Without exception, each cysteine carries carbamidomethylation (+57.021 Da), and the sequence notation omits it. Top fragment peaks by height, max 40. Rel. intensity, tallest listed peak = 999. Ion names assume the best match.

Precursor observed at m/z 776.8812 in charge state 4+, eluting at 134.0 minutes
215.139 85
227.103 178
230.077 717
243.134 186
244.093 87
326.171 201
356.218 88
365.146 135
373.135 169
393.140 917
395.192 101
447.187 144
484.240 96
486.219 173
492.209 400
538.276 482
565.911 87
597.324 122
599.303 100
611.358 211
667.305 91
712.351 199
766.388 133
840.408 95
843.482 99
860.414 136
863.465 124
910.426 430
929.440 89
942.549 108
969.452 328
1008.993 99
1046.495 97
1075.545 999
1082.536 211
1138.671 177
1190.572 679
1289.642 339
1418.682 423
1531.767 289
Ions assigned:
y17^2	1008.99
b2 +DN	230.08
b3 +Y	393.14
b4 +V	492.21
a3	365.15
internal VPE	326.17
internal EII	356.22
internal PEVSA	484.24
internal PEVSAL	597.32
Proposed peptides:
1) DNYVPEVSALDQ(+0.98)EIIEVDPDTKEMLKL | 0.45
2) DNYVPEVSALDQEIIEVDPDTKEMLKL isolated at M+1 | 0.15
Either deamidation, or the instrument picked a heavier isotope.
Precursor neutral mass: 3103.496 Da

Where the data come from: Sample species: Homo sapiens. Sample details: strain: A549; material: cells; treatment: TNF-alpha; extract: diGly ubiquitin remnant enrichment, SCX fractionation; method: SILAC labelling; fraction: 1. Dissociation method: HCD.